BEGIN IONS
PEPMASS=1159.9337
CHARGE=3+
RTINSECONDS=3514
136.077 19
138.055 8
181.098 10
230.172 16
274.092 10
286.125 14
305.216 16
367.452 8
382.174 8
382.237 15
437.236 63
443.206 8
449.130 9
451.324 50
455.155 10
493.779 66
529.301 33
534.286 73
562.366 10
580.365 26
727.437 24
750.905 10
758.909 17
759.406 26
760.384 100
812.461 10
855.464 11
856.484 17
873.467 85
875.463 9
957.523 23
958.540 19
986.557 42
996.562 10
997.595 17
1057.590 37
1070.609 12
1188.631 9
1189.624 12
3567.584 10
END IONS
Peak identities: 451.32 y1 +K(tmtpro) | 580.37 y2 +E | 727.44 y3 +F | 856.48 y4 +E | 957.52 y5 +T | 1070.61 y6 +I | 534.29 b2 +(tmtpro)-ND | 760.38 b4 +PE | 873.47 b5 +I | 986.56 b6 +L | 1057.59 b7 +A | 1188.63 b8 +M | 855.46 b5-H2O | 136.08 immonium Y | 305.22 tag ion | 1189.62 b8 isotope
Hits:
- (tmtpro)-NDPEILAMTNLVSAYQNNDITEFEK(tmtpro) 0.99
Modifications: a TMTpro tag on the N-terminus and a TMTpro tag on K25 | Elemental formula: C140[13C]14H243N33[15N]4O51S | Intensity explained: 57% | Bond coverage: 12 of 24 | Source protein: COP9 signalosome complex subunit 2 (Cops2, P61202)

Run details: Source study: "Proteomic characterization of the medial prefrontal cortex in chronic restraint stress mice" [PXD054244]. Sample source (organism): Mus musculus. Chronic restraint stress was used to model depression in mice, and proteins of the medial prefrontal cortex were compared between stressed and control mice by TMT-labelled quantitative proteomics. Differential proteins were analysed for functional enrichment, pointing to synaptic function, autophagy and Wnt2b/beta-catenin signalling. The sample: material: medial prefrontal cortex. Enzyme used for proteolysis: trypsin. Acquisition instrument: Orbitrap Fusion Lumos.